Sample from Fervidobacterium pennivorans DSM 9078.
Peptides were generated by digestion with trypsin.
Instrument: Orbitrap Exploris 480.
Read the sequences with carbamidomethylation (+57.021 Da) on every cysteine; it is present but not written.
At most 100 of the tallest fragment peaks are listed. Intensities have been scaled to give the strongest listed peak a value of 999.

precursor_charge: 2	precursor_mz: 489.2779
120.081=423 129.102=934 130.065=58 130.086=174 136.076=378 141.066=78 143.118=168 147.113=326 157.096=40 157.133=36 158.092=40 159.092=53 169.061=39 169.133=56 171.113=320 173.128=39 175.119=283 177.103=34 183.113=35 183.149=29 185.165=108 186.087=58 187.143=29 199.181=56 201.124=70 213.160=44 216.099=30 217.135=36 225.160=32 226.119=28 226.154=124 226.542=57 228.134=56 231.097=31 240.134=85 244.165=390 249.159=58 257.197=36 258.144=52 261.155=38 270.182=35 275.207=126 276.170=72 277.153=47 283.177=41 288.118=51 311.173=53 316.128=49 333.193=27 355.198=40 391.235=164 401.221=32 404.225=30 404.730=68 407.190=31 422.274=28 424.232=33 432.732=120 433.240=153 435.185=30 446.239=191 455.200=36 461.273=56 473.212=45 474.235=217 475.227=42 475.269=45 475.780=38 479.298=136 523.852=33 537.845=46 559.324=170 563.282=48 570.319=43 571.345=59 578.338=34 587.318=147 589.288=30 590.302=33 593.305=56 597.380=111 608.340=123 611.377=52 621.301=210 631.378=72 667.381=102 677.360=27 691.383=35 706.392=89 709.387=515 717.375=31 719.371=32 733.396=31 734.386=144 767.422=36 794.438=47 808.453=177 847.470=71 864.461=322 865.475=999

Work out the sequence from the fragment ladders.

Precursor m/z = 489.2779, charge = 2+, neutral mass = 976.541 Da.

Beginning at water plus a proton (19.018), read the y ions from the C-terminus:
y1 147.113: +128.095 = K
y2 244.165: +97.052 = P
y3 391.235: +147.070 = F
y5 667.381: +276.146 = a mass that would fit L/I + Y
From the last y ion to the whole peptide (MH+): 310.17 = a gap, not read here

The b series is read from the N-terminus and starts from a proton (1.007):
b ion 311.173: +310.166 = a gap, not read here
b ion 474.235: +163.062 = Y
b ion 587.318: +113.083 = L/I
b ion 734.386: +147.068 = F
MH+ - H2O - last b ion: 225.15 = a mass that would fit K + P

Partial sequence: [gap 310.166]YLFPK. Read L as L or I.

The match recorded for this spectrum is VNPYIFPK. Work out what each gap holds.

VNP weighs 310.164, for the gap of 310.166.
The peptide's calculated mass is 976.538 Da.

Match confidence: 95%
Labelled peaks:
ion	m/z
F immonium	120.081
y1-H2O	129.102
y1-NH3	130.086
Y immonium	136.076
y1	147.113
y2-H2O	226.154
y2	244.165
a3	283.177
b3	311.173
y3	391.235
a4	446.239
b4	474.235
a5	559.324
b5	587.318
y5	667.381
a6	706.392
b6	734.386